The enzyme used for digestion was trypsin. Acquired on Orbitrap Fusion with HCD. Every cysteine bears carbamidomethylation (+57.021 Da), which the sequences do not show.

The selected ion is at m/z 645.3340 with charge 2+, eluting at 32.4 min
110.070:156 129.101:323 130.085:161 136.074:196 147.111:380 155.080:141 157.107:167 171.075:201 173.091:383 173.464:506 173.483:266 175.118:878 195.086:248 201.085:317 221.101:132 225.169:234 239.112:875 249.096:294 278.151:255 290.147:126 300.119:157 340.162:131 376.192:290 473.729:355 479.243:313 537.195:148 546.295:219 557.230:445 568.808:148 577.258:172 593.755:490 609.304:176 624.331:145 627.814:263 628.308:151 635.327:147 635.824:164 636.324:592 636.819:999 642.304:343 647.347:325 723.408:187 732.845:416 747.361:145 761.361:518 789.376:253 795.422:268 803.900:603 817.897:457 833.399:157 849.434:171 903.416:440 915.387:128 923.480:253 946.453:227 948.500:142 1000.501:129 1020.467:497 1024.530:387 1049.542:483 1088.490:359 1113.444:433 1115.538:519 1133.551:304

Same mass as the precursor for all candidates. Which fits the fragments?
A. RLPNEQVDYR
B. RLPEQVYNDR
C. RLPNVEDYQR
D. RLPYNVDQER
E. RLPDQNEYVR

Chosen: B (RLPEQVYNDR). b and y ions matched in the spectrum: 4 for A, 6 for B, 4 for C, 4 for D and 4 for E.

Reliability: 99%
Labelled peaks: 136.07 Y immonium | 157.11 y1-H2O | 175.12 y1 | 290.15 y2 | 636.32 parent-H2O(2+) | 636.82 parent-NH3(2+) | 723.41 b6 | 1020.47 y8 | 1115.54 b9 | 1133.55 y9